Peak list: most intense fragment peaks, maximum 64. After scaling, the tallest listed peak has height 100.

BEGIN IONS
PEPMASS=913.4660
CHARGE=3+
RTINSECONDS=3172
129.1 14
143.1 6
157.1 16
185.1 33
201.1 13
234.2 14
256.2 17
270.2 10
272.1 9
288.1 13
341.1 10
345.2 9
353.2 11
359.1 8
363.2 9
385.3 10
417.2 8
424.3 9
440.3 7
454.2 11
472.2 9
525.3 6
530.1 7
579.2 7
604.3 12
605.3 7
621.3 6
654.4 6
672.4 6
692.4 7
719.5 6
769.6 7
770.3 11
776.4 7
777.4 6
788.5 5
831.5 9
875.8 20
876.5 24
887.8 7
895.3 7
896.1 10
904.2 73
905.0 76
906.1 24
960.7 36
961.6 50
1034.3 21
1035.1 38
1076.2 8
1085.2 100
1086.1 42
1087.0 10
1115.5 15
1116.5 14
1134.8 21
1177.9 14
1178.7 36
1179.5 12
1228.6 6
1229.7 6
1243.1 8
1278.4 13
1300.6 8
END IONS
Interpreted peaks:
129.1 → y1-H2O
157.1 → a2
185.1 → b2
234.2 → y2
256.2 → b3
345.2 → y3-H2O
363.2 → y3
385.3 → b4
454.2 → b5-H2O or y8++
472.2 → b5
604.3 → y5
605.3 → y5 iso1
654.4 → b7-H2O
672.4 → b7
769.6 → y14++
776.4 → y7
875.8 → y16++ or y25+++
904.2 → y17++
960.7 → y18++
1034.3 → y19++
1115.5 → y10
1177.9 → y22++
1228.6 → y11
Call: LAAESVTFIGPDTHAIHAMGDKIESK
How sure: high
Mods: none | Chemical formula: C120H192N32O39S | Mass error: +0.6 ppm | Neutral mass: 2737.376 Da | Residues the ladder does not order: L1-A2, V6-T7, G10-D12, T13-A15, H17-M19, G20-D21, K22-I23, S25-K26

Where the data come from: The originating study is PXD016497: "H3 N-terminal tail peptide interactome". The sample was sourced from Xenopus laevis. Streptavidin beads carrying biotinylated H3.3 tail peptides incubated with interphase or mitotic egg extracts, washed, on-bead trypsin/LysC digestion, C18 StageTip desalting; RSLCnano nanoLC coupled to an Orbitrap Fusion Tribrid; Sequest HF search (Proteome Discoverer). Experimental condition: material: egg extract; extract: biotinylated H3.3 N-terminal tail peptide pull-down, streptavidin beads. Enzyme: trypsin. Tandem mass spectra were obtained by HCD. The fragment scans are low resolution (about ±0.5 m/z).